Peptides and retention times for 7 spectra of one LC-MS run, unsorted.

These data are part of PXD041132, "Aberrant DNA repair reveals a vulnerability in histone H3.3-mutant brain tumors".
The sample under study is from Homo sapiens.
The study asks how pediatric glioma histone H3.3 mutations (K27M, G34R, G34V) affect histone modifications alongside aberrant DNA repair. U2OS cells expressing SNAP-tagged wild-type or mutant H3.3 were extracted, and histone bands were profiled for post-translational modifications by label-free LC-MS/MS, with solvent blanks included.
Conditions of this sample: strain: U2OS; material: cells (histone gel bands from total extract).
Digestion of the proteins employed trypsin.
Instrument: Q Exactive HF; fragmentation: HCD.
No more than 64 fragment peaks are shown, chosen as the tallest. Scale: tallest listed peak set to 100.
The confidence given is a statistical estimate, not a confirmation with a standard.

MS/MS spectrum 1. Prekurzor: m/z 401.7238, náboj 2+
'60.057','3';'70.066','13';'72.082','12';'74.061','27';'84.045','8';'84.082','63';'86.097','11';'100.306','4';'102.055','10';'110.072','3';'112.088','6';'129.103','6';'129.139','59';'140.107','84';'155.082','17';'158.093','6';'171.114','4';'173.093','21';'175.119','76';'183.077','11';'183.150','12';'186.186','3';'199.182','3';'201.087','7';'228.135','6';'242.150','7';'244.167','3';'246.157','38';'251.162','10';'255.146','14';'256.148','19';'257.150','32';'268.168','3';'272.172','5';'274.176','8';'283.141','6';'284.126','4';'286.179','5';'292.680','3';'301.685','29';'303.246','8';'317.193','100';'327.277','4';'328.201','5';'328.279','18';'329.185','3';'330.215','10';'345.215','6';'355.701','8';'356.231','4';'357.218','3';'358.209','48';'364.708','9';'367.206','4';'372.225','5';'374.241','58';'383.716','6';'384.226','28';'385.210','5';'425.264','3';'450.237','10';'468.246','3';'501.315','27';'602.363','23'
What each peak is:
Imm-T 74.061
Imm-E-H2O 84.045
a1 102.055
Imm-R-NH3 112.088
y1-NH3 158.093
a2 173.093
y1 175.119
b2-H2O 183.077
b2 201.087
y2 246.157
y4^2 251.162
b3-H2O 284.126
y5-H2O^2 292.680
y5^2 301.685
y3 317.193
y6-H2O^2 328.201
b4-H2O 468.246
y4 501.315
y5 602.363
Peptide call: EATK(+56.03)AAR
Reliability: 0.90
Recorded at 25.1 min

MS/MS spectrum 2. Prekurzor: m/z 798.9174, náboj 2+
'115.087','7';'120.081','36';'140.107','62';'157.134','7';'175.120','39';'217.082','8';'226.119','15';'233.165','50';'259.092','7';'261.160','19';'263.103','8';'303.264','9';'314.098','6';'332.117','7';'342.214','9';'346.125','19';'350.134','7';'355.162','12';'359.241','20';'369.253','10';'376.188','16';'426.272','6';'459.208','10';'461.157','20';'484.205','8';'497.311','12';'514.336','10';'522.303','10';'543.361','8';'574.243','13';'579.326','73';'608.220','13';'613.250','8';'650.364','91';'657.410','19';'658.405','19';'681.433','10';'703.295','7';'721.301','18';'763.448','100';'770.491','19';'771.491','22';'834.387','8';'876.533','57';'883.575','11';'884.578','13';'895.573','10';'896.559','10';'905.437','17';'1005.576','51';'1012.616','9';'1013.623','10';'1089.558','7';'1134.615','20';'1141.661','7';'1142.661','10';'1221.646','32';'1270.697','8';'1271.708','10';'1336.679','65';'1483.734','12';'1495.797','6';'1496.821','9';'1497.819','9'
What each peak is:
Imm-F 120.081
y1 175.120
internal SE 217.082
a2 233.165
internal EE 259.092
b2 261.160
internal FD 263.103
y2-NH3 342.214
internal SEE 346.125
internal FDS 350.134
y2 359.241
b3 376.188
internal SEEI 459.208
y3 522.303
y4 579.326
y5 650.364
b6-H2O 703.295
b6 721.301
y6 763.448
b7 834.387
y7 876.533
y8 1005.576
y9 1134.615
y10 1221.646
y11 1336.679
y12 1483.734
Peptide call: IFDSEEILAGYK(+56.03)R
Reliability: 0.90
Recorded at 60.0 min

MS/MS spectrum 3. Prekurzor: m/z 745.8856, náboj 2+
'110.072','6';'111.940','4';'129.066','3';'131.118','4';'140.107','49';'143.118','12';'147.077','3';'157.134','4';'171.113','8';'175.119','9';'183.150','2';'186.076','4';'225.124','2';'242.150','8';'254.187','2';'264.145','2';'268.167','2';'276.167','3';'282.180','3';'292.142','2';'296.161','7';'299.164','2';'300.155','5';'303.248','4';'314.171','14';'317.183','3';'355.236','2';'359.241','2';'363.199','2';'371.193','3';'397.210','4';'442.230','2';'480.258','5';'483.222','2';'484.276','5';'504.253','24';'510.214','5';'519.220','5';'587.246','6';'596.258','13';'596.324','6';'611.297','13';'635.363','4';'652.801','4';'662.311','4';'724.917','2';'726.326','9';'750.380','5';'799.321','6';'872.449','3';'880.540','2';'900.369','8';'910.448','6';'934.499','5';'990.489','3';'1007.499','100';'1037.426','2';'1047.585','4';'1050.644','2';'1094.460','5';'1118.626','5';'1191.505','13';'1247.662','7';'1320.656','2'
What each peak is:
a2 143.118
b2 171.113
y1 175.119
internal K(+56.03)P-CO 254.187
y2 276.167
internal K(+56.03)P 282.180
internal EK(+56.03)-H2O 296.161
b3 300.155
internal EK(+56.03) 314.171
internal PK(+56.03)D 397.210
y4 480.258
b4 484.276
y8^2 504.253
y5 611.297
y6 726.326
y7 910.448
y8 1007.499
y10 1320.656
Peptide call: GLEK(+56.03)PK(+56.03)DMGFTR
Reliability: 0.90
Recorded at 54.1 min

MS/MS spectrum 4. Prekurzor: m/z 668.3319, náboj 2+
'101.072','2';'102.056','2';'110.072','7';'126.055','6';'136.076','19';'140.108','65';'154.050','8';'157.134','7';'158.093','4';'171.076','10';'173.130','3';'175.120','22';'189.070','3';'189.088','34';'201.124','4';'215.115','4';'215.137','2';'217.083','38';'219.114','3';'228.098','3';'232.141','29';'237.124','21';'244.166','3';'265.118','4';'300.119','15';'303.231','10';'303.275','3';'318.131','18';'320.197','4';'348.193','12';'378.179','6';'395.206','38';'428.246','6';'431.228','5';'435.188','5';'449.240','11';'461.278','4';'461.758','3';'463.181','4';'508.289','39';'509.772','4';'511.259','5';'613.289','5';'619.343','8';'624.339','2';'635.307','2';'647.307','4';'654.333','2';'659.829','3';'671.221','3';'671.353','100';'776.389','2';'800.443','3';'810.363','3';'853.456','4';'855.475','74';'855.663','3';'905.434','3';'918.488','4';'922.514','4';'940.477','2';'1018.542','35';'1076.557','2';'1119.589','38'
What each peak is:
Imm-E 102.056
Imm-Y 136.076
y1-NH3 158.093
y1 175.120
a2 189.088
y2-NH3 215.115
b2 217.083
y2 232.141
internal TY-CO 237.124
internal TY 265.118
b3-H2O 300.119
b3 318.131
internal YK(+56.03)-CO 320.197
internal YK(+56.03) 348.193
y3-NH3 378.179
y3 395.206
y6^2 428.246
internal TYK(+56.03)-H2O 431.228
internal TYK(+56.03) 449.240
internal K(+56.03)YL 461.278
b4-H2O 463.181
y4 508.289
y7^2 509.772
internal YK(+56.03)Y 511.259
internal YK(+56.03)YL 624.339
b5-H2O 647.307
y5-NH3 654.333
y5 671.353
b6-H2O 810.363
y6 855.475
y7 1018.542
y8 1119.589
Peptide call: SETYK(+56.03)YLYGR
Reliability: 0.90
Recorded at 48.7 min

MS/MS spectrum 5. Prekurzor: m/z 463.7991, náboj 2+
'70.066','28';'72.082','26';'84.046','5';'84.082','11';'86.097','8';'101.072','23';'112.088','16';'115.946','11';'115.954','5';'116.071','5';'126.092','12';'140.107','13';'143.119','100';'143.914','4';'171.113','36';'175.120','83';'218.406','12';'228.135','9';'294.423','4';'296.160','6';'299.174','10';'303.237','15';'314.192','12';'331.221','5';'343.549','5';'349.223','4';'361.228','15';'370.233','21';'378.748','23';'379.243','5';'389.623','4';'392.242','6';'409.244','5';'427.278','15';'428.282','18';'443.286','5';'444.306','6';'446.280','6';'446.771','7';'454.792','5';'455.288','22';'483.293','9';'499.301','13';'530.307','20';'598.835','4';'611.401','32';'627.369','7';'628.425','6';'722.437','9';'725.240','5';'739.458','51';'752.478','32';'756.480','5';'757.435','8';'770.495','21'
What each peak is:
Imm-V 72.082
Imm-Q-NH3 84.046
Imm-L/I 86.097
Imm-Q 101.072
Imm-R-NH3 112.088
a2 143.119
b2 171.113
y1 175.120
internal VQ 228.135
b3 299.174
y2-NH3 314.192
y2 331.221
y5-NH3^2 370.233
y5^2 378.748
y3-NH3 427.278
y6^2 428.282
y3 444.306
parent-H2O^2 454.792
parent-NH3^2 455.288
b4 483.293
y4-NH3 611.401
y4 628.425
y5-NH3 739.458
b6 752.478
y5 756.480
Peptide call: AVQK(+56.03)LRR
Reliability: 0.90
Recorded at 31.7 min

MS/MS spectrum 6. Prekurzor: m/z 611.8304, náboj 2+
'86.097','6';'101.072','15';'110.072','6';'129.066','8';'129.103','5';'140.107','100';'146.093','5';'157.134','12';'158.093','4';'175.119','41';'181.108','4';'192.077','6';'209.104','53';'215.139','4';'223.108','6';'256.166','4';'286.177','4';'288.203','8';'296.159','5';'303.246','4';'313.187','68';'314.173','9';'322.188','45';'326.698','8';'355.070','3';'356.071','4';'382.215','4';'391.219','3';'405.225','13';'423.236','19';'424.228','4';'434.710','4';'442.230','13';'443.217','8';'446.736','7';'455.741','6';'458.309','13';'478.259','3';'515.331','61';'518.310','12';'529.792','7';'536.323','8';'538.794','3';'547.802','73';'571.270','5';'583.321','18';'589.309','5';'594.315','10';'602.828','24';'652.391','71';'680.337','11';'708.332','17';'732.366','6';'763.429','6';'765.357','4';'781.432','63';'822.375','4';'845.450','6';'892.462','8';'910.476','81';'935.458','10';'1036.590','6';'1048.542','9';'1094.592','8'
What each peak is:
Imm-L/I 86.097
a2 101.072
Imm-H 110.072
b2 129.066
y1-NH3 158.093
y1 175.119
internal AK(+56.03) 256.166
internal K(+56.03)E-CO 286.177
y2 288.203
b3-NH3 296.159
b3 313.187
internal K(+56.03)E 314.173
y6^2 326.698
y7-H2O^2 382.215
y7^2 391.219
b4 442.230
internal K(+56.03)EE 443.217
y8-H2O^2 446.736
y8^2 455.741
y4 458.309
y5 515.331
y9-H2O^2 538.794
y9^2 547.802
b5 571.270
y10^2 583.321
parent-H2O^2 602.828
y6 652.391
a6 680.337
b6 708.332
y7-H2O 763.429
b7 765.357
y7 781.432
b8 822.375
y8-H2O 892.462
y8 910.476
b9 935.458
b10 1048.542
y9 1094.592
Peptide call: GAK(+56.03)EEHGGLIR
Reliability: 0.90
Recorded at 36.5 min

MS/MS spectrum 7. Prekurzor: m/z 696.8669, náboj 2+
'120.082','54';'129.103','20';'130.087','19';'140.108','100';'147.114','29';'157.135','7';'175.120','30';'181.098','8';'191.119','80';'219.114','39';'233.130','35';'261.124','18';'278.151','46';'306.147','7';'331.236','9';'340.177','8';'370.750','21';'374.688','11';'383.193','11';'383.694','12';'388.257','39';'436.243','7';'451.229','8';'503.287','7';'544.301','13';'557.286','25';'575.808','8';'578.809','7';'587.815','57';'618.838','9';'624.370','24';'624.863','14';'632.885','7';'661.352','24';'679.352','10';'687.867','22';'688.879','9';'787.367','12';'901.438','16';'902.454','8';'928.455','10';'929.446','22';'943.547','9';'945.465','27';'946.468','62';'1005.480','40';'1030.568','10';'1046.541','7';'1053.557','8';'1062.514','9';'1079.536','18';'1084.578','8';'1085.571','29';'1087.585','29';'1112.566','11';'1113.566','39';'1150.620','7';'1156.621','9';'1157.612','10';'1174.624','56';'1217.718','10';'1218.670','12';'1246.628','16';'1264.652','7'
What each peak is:
Imm-F 120.082
y1-H2O 129.103
y1-NH3 130.087
y1 147.114
a2 191.119
b2 219.114
a3 278.151
b3 306.147
y2 331.236
y3 388.257
y4 503.287
y10^2 544.301
y11-H2O^2 578.809
y11^2 587.815
y12^2 661.352
parent-H2O^2 687.867
y8 943.547
b10 1005.480
y9 1030.568
b11 1062.514
y10 1087.585
y11-H2O 1156.621
y11 1174.624
b12 1246.628
Peptide call: AFSGSGNRLDGK(+56.03)K
Reliability: 0.90
Recorded at 35.9 min